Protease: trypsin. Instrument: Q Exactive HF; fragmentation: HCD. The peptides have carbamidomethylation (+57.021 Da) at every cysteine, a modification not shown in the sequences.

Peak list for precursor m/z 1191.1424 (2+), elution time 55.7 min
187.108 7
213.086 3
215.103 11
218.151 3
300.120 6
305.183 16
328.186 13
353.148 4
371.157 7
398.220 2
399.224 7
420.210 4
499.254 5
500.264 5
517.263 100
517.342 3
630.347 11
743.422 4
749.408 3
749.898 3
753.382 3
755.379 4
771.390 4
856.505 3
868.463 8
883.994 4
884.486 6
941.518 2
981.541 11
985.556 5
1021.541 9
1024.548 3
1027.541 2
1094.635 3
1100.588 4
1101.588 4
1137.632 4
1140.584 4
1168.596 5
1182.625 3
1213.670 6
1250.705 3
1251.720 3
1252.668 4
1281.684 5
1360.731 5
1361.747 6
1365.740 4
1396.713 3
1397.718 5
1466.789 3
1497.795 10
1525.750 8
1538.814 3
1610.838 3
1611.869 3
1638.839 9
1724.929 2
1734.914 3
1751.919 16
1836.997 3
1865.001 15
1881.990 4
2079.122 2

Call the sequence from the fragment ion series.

For precursor m/z 1191.1424 and charge 2+: neutral mass 2380.270 Da.

Series: y; read from: C-terminus; start: water plus a proton (19.018):
y2 218.151: +199.133 = a gap that could be A + K
y3 305.183: +87.032 = S
y4 420.210: +115.027 = D
y5 517.263: +97.053 = P
y6 630.347: +113.084 = L/I
y7 743.422: +113.075 = L/I
y8 856.505: +113.083 = L/I
y9 985.556: +129.051 = E
y10 1100.588: +115.032 = D
y11 1213.670: +113.082 = L/I
y12 1360.731: +147.061 = F
y13 1497.795: +137.064 = H
y(n) 1881.990: +384.195 = residues not identified by this step
Remainder from the last y ion to MH+: 499.29 = residues not identified by this step

b ions: N-terminus first, starting mass one proton (1.007):
b2 215.103: +214.096 = a gap that could be D + V
b3 328.186: +113.083 = L/I
b4 399.224: +71.038 = A
b5 500.264: +101.040 = T
b(n) 771.390: +271.126 = a gap that could be D + R
b(n) 884.486: +113.096 = L/I
b(n) 1021.541: +137.055 = H
b(n) 1168.596: +147.055 = F
b(n) 1281.684: +113.088 = L/I
b(n) 1396.713: +115.029 = D
b(n) 1525.750: +129.037 = E
b(n) 1638.839: +113.089 = L/I
b(n) 1751.919: +113.080 = L/I
b(n) 1865.001: +113.082 = L/I

So far the sequence reads [214.096]LAT[271.126]LHFLDELLLPDS[199.133], with masses in place of the unread parts. I and L are not distinguished.

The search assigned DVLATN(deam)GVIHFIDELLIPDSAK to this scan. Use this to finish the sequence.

DV weighs 214.095, for the gap of 214.096.
N(deam)GV weighs 271.117, for the gap of 271.126.
AK weighs 199.132, for the gap of 199.133.
Peptide mass: 2380.253 Da (calculated).

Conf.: near certain, 98%
Assignments: [(218.15, "y2"), (305.18, "y3"), (420.21, "y4"), (517.26, "y5"), (630.35, "y6"), (743.42, "y7"), (856.51, "y8"), (985.56, "y9"), (1100.59, "y10"), (1213.67, "y11"), (1360.73, "y12"), (1497.80, "y13"), (749.41, "y13(2+)"), (883.99, "y16(2+)"), (1881.99, "y17"), (941.52, "y17(2+)"), (1027.54, "y19(2+)"), (215.10, "b2"), (328.19, "b3"), (399.22, "b4"), (500.26, "b5"), (771.39, "b8"), (884.49, "b9"), (1021.54, "b10"), (1168.60, "b11"), (1281.68, "b12"), (1396.71, "b13"), (1525.75, "b14"), (1638.84, "b15"), (1751.92, "b16"), (1865.00, "b17"), (981.54, "b18(2+)"), (499.25, "y5-18"), (753.38, "b8-18"), (1734.91, "b16-17"), (187.11, "a2"), (1610.84, "a15"), (1182.63, "parent-17(2+)"), (213.09, "int. PD"), (300.12, "int. PDS"), (371.16, "int. PDSA"), (398.22, "int. IHF"), (1101.59, "y10 13C")]